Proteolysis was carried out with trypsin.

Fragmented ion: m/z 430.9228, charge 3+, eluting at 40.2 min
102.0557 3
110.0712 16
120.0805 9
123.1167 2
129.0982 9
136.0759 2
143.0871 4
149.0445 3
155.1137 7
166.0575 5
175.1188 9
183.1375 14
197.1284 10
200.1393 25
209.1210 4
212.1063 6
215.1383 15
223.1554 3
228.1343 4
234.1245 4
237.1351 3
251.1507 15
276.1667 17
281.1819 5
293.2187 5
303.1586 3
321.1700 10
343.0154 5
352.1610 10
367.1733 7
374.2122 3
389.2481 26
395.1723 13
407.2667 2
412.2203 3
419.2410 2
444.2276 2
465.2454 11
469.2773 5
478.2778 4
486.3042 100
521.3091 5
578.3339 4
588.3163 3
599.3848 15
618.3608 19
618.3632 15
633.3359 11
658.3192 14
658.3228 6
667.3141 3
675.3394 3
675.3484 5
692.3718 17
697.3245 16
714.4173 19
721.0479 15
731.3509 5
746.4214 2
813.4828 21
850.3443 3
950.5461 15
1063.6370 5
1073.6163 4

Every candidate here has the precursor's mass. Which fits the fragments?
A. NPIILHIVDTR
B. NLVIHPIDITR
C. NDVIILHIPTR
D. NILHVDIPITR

D

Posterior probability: 99%
Peaks accounted for:
  110.0712 immonium H
  175.1188 y1
  197.1284 IT-H2O internal
  200.1393 a2
  215.1383 IT internal
  223.1554 LH-CO internal
  228.1343 b2
  237.1351 HV internal
  251.1507 LH internal
  276.1667 y2
  352.1610 HVD internal
  389.2481 y3
  465.2454 LHVD internal
  469.2773 y4-NH3
  478.2778 b4
  486.3042 y4
  599.3848 y5
  675.3484 b6-NH3
  692.3718 b6
  714.4173 y6
  813.4828 y7
  950.5461 y8